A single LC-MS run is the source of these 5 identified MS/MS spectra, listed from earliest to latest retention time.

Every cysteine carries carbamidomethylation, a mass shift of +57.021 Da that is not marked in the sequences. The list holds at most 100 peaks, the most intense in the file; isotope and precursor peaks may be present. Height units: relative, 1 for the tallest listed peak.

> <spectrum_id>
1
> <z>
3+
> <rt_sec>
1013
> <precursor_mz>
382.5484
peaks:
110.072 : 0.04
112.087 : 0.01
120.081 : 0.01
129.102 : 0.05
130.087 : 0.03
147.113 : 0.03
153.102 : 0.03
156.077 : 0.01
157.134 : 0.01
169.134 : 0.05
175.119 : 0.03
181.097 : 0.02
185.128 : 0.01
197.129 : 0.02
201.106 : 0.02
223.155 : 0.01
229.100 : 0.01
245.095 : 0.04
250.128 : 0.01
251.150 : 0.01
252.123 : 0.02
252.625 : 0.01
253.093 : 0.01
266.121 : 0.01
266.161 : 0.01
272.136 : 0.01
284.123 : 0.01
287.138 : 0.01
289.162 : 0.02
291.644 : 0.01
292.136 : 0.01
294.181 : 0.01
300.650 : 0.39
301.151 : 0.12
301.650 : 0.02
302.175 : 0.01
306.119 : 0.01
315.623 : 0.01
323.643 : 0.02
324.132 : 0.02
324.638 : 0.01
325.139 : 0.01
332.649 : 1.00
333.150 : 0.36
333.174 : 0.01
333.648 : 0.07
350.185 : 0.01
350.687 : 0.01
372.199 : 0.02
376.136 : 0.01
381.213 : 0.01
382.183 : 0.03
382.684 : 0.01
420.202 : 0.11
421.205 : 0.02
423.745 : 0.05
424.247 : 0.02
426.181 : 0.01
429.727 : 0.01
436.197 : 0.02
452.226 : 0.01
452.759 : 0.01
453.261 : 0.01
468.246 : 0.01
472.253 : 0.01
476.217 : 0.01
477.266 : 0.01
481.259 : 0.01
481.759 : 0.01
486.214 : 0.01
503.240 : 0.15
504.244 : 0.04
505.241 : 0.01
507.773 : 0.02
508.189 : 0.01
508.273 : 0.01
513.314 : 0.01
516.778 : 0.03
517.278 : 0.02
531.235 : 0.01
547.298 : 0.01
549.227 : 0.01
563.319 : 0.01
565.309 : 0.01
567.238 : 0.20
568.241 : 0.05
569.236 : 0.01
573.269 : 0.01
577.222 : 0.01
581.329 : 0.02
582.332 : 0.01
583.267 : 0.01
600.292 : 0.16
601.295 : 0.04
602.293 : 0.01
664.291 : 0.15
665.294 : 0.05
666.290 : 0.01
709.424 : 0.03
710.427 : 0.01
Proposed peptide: IADHKLSSFK (prob. 0.90)
Chemical formula: C52H84N14O15
Theoretical neutral mass: 1144.6241 Da
Precursor error: -0.6 ppm
Bond coverage: 8 of 9
Peaks accounted for: 110.072 [H immonium], 120.081 [F immonium], 129.102 [y1-H2O+], 130.087 [y1-NH3+], 147.113 [y1+], 157.134 [a2+], 185.128 [b2+], 294.181 [y2+], 423.745 [y7++], 424.247 [y7++ isotope], 468.246 [y4+], 472.253 [y8-H2O++], 481.259 [y8++], 481.759 [y8++ isotope], 507.773 [y9-H2O++], 508.273 [y9-H2O++ isotope], 516.778 [y9++], 517.278 [y9++ isotope], 547.298 [b5-H2O+], 563.319 [y5-H2O+], 565.309 [b5+], 581.329 [y5+], 582.332 [y5+ isotope], 709.424 [y6+], 710.427 [y6+ isotope]

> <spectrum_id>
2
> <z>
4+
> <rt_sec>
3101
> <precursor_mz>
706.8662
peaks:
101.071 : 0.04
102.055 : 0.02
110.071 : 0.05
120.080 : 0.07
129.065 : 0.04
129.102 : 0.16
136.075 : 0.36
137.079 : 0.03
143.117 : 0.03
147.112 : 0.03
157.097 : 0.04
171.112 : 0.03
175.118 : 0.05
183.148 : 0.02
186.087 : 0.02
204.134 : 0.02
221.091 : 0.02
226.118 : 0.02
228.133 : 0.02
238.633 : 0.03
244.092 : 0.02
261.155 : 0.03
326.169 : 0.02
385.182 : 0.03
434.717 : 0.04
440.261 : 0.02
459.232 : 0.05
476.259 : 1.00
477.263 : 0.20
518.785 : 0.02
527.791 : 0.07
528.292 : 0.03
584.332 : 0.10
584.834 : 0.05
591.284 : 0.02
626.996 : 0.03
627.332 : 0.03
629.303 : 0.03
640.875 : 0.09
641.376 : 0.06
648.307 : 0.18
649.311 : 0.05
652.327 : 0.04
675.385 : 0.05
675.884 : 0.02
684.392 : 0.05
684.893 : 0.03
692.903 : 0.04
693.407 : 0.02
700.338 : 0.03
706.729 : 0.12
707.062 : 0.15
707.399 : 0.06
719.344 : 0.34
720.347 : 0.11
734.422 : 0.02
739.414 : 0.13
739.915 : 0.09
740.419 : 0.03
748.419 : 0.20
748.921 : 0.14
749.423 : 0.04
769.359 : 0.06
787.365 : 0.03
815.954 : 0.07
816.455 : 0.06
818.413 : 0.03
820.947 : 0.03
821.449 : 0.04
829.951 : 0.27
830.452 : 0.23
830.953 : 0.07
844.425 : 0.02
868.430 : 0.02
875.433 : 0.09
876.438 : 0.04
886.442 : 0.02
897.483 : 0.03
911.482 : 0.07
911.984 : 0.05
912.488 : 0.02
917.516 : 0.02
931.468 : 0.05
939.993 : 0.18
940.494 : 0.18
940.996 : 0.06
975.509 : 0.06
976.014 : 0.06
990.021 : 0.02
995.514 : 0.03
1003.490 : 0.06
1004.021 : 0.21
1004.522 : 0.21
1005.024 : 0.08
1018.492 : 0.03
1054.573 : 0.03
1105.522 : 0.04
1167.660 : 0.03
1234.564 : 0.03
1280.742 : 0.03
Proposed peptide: TPAPRPPLSHLLSQYYGAGVAGDPGFR (prob. 0.99)
Chemical formula: C129H194N36O36
Theoretical neutral mass: 2823.4456 Da
Precursor error: -3.5 ppm
Bond coverage: 16 of 26
Peaks accounted for: 101.071 [Q immonium], 110.071 [H immonium], 120.080 [F immonium], 129.065 [int GA], 129.102 [int GV-CO], 136.075 [Y immonium], 137.079 [Y immonium isotope], 157.097 [int GV], 171.112 [a2+], 175.118 [y1+], 186.087 [int GAG], 221.091 [int YG], 228.133 [int AGV], 238.633 [y4++], 244.092 [int AGD], 459.232 [y4-NH3+], 476.259 [y4+], 477.263 [y4+ isotope], 518.785 [b10-H2O++], 527.791 [b10++], 528.292 [b10++ isotope], 584.332 [b11++], 584.834 [b11++ isotope], 591.284 [y5+], 626.996 [b17+++], 627.332 [b17+++ isotope], 640.875 [b12++], 641.376 [b12++ isotope], 648.307 [y6+], 649.311 [y6+ isotope], 675.385 [b13-H2O++], 675.884 [b13-H2O++ isotope], 684.392 [b13++], 684.893 [b13++ isotope], 719.344 [y7+], 720.347 [y7+ isotope], 739.414 [b14-H2O++], 739.915 [b14-H2O++ isotope], 740.419 [b14-H2O++ 2nd isotope], 748.419 [b14++], 748.921 [b14++ isotope], 749.423 [b14++ 2nd isotope], 818.413 [y8+], 820.947 [b15-H2O++], 821.449 [b15-H2O++ isotope], 829.951 [b15++], 830.452 [b15++ isotope], 830.953 [b15++ 2nd isotope], 875.433 [y9+], 876.438 [y9+ isotope], 911.482 [b16++], 911.984 [b16++ isotope], 912.488 [b16++ 2nd isotope], 917.516 [b9+], 939.993 [b17++], 940.494 [b17++ isotope], 940.996 [b17++ 2nd isotope], 975.509 [b18++], 976.014 [b18++ isotope], 995.514 [b19-NH3++], 1003.490 [y11+], 1004.021 [b19++], 1004.522 [b19++ isotope], 1005.024 [b19++ 2nd isotope], 1054.573 [b10+], 1167.660 [b11+], 1280.742 [b12+]
Probably co-isolated: HTFSGVASVESSSGEAFHVGK [z=3] - 147.112 [y1+], 204.134 [y2+], 440.261 [y4+], 629.303 [b6+], 700.338 [b7+], 787.365 [b8+], 844.425 [y8+], 886.442 [b9+], 1018.492 [y10+], 1105.522 [y11+], 1234.564 [y12+]

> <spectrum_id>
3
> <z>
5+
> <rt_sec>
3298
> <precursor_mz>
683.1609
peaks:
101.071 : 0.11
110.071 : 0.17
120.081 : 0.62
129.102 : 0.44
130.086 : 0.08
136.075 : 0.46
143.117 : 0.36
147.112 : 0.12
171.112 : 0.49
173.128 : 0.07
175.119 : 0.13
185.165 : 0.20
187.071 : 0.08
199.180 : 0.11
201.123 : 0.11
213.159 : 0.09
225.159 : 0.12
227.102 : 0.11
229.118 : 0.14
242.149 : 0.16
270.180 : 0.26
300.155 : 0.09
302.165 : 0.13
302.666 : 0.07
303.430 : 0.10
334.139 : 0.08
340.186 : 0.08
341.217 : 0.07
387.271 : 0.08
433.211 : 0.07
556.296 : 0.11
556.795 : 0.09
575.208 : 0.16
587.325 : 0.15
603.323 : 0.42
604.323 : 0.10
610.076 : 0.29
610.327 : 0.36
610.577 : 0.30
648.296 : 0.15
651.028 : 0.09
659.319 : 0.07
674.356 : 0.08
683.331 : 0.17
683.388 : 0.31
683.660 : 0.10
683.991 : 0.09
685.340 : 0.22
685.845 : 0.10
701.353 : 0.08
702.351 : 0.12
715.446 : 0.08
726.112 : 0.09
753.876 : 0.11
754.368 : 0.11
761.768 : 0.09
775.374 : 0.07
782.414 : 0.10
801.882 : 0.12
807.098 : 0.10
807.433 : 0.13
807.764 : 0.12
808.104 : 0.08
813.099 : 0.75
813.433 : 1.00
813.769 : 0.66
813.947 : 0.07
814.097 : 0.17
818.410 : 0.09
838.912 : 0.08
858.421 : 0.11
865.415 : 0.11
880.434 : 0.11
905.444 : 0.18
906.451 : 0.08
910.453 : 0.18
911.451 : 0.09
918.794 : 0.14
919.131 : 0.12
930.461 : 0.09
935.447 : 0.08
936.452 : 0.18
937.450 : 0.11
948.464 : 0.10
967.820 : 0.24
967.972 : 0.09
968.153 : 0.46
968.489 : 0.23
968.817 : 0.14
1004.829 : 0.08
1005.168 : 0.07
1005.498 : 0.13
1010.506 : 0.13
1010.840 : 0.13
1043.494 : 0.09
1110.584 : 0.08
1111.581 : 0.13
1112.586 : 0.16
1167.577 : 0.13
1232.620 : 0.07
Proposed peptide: VAVIQFSDDPRVEFLLNVHSSKDEVQNAVR (prob. 0.99)
Chemical formula: C150H239N43O48
Theoretical neutral mass: 3410.7583 Da
Precursor error: +2.9 ppm
Bond coverage: 11 of 29
Peaks accounted for: 101.071 [Q immonium], 110.071 [H immonium], 120.081 [F immonium], 143.117 [a2+], 171.112 [b2+], 175.119 [y1+], 270.180 [b3+], 341.217 [int VIQ], 587.325 [y5+], 685.340 [y12++], 685.845 [y12++ isotope], 813.099 [y21+++], 813.433 [y21+++ isotope], 813.769 [y21+++ 2nd isotope], 814.097 [y21+++ 3rd isotope], 918.794 [y24+++], 919.131 [y24+++ isotope], 930.461 [y8+], 967.820 [y25+++], 968.153 [y25+++ isotope], 968.489 [y25+++ 2nd isotope], 968.817 [y25+++ 3rd isotope], 1010.506 [y26+++], 1010.840 [y26+++ isotope], 1232.620 [y11+]

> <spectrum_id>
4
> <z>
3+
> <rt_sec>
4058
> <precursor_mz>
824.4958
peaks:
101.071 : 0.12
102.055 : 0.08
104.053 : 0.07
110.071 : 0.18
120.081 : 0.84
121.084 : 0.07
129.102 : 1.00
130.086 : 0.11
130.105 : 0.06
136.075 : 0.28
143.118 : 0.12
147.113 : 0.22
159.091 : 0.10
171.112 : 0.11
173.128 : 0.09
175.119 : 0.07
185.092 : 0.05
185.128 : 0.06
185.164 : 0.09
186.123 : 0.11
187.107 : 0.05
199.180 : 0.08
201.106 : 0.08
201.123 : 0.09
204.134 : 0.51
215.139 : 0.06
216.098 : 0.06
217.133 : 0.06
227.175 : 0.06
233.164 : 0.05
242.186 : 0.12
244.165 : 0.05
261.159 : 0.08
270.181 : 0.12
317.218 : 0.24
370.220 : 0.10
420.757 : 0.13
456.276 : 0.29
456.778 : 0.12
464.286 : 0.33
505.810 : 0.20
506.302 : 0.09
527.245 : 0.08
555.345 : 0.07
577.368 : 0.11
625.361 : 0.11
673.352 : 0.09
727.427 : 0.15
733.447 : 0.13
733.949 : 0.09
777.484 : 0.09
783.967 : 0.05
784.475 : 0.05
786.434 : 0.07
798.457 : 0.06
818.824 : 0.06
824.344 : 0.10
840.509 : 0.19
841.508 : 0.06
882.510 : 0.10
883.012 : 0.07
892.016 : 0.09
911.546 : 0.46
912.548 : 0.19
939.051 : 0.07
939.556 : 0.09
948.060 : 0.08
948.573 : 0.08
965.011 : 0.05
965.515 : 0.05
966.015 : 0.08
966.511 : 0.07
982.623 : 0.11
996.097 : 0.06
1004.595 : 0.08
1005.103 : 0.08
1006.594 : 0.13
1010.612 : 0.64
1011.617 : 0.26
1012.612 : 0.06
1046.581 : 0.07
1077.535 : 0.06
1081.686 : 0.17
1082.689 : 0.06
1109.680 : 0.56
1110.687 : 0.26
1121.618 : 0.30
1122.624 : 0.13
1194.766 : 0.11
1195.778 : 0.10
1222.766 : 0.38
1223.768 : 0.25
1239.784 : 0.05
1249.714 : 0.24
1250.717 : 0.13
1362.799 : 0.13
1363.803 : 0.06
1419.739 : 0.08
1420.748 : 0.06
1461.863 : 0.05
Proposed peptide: VNRPFLIAVVLKDTQSIIFLGK (prob. 0.99)
Chemical formula: C117H195N29O29
Theoretical neutral mass: 2470.4676 Da
Precursor error: -0.8 ppm
Bond coverage: 16 of 21
Peaks accounted for: 101.071 [Q immonium], 120.081 [F immonium], 121.084 [F immonium isotope], 129.102 [y1-H2O+], 130.086 [y1-NH3+], 130.105 [y1-H2O+ isotope], 143.118 [int AV-CO], 147.113 [y1+], 171.112 [int AV], 173.128 [int SI-CO], 185.128 [int IA], 186.123 [a2+], 187.107 [y2-NH3+], 199.180 [int LI-CO], 201.123 [int SI], 204.134 [y2+], 216.098 [int QS], 227.175 [int LI], 233.164 [int FL-CO], 242.186 [int LK], 261.159 [int FL], 270.181 [int AVV], 317.218 [y3+], 370.220 [b3+], 420.757 [b7++], 456.276 [b8++], 456.778 [b8++ isotope], 464.286 [y4+], 505.810 [b9++], 555.345 [b10++], 577.368 [y5+], 625.361 [y11++], 727.427 [b6+], 733.447 [b13++], 733.949 [b13++ isotope], 777.484 [y7+], 783.967 [b14++], 784.475 [b14++ isotope], 840.509 [b7+], 841.508 [b7+ isotope], 882.510 [b16-H2O++], 883.012 [b16-H2O++ isotope], 911.546 [b8+], 912.548 [b8+ isotope], 939.051 [b17-H2O++], 939.556 [b17-H2O++ isotope], 948.060 [b17++], 982.623 [a9+], 1004.595 [b18++], 1005.103 [b18++ isotope], 1006.594 [y9+], 1010.612 [b9+], 1011.617 [b9+ isotope], 1012.612 [b9+ 2nd isotope], 1081.686 [a10+], 1082.689 [a10+ isotope], 1109.680 [b10+], 1110.687 [b10+ isotope], 1121.618 [y10+], 1122.624 [y10+ isotope], 1194.766 [a11+], 1195.778 [a11+ isotope], 1222.766 [b11+], 1223.768 [b11+ isotope], 1249.714 [y11+], 1250.717 [y11+ isotope], 1362.799 [y12+], 1363.803 [y12+ isotope], 1461.863 [y13+]

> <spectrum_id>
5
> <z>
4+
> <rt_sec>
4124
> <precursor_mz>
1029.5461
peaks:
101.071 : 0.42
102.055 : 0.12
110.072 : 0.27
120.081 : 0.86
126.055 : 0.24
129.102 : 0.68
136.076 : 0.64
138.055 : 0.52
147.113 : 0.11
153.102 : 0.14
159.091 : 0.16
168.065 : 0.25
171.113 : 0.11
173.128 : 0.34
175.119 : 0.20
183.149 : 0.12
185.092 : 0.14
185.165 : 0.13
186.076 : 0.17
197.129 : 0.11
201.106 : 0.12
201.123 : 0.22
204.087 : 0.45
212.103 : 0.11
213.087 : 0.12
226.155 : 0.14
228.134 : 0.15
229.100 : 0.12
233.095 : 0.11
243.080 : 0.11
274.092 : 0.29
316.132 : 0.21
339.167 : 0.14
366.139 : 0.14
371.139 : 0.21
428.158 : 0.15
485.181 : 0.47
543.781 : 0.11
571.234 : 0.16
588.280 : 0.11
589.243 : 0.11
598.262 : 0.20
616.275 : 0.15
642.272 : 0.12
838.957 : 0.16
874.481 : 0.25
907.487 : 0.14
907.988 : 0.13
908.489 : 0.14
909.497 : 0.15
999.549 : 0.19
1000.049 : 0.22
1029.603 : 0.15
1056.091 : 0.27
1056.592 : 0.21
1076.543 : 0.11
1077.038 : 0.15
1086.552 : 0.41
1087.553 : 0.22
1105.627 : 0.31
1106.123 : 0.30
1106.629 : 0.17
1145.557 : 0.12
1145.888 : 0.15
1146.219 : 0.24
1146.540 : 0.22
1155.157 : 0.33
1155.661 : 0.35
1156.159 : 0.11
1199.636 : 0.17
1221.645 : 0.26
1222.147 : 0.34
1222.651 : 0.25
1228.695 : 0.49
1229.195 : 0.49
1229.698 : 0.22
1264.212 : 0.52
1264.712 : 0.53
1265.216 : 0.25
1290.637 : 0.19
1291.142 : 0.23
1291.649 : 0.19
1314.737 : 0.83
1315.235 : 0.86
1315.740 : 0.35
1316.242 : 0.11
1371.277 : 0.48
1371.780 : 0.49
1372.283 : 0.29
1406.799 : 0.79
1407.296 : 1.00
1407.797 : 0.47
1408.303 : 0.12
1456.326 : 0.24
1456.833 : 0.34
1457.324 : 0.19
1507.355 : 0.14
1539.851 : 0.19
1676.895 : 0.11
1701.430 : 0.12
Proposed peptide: EMQGGLVGSDETVALTAFVVIALHHGLAVLPDKNSEQLR (prob. 0.99)
Chemical formula: C181H296N50O57S
Theoretical neutral mass: 4114.1521 Da
Precursor error: +0.8 ppm
Bond coverage: 18 of 38
Peaks accounted for: 101.071 [Q immonium], 102.055 [a1+], 110.072 [H immonium], 120.081 [F immonium], 171.113 [int GL], 173.128 [int TV-CO], 175.119 [y1+], 185.092 [int PD-CO], 201.123 [int TV], 213.087 [int PD], 228.134 [int GGL], 233.095 [a2+], 243.080 [b2-H2O+], 371.139 [b3-H2O+], 428.158 [b4-H2O+], 485.181 [b5-H2O+], 543.781 [y9++], 588.280 [a6+], 598.262 [b6-H2O+], 616.275 [b6+], 838.957 [y15++], 874.481 [y7+], 907.487 [y16++], 907.988 [y16++ isotope], 908.489 [y16++ 2nd isotope], 999.549 [y18++], 1000.049 [y18++ isotope], 1056.091 [y19++], 1056.592 [y19++ isotope], 1086.552 [y9+], 1087.553 [y9+ isotope], 1105.627 [y20++], 1106.123 [y20++ isotope], 1106.629 [y20++ 2nd isotope], 1155.157 [y21++], 1155.661 [y21++ isotope], 1156.159 [y21++ 2nd isotope], 1199.636 [y10+], 1228.695 [y22++], 1229.195 [y22++ isotope], 1229.698 [y22++ 2nd isotope], 1264.212 [y23++], 1264.712 [y23++ isotope], 1265.216 [y23++ 2nd isotope], 1314.737 [y24++], 1315.235 [y24++ isotope], 1315.740 [y24++ 2nd isotope], 1316.242 [y24++ 3rd isotope], 1371.277 [y25++], 1371.780 [y25++ isotope], 1372.283 [y25++ 2nd isotope], 1406.799 [y26++], 1407.296 [y26++ isotope], 1407.797 [y26++ 2nd isotope], 1408.303 [y26++ 3rd isotope], 1456.326 [y27++], 1456.833 [y27++ isotope], 1457.324 [y27++ 2nd isotope], 1539.851 [y14+], 1676.895 [y15+]

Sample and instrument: The peptides come from proteins digested with trypsin. The instrument was Q Exactive HF-X.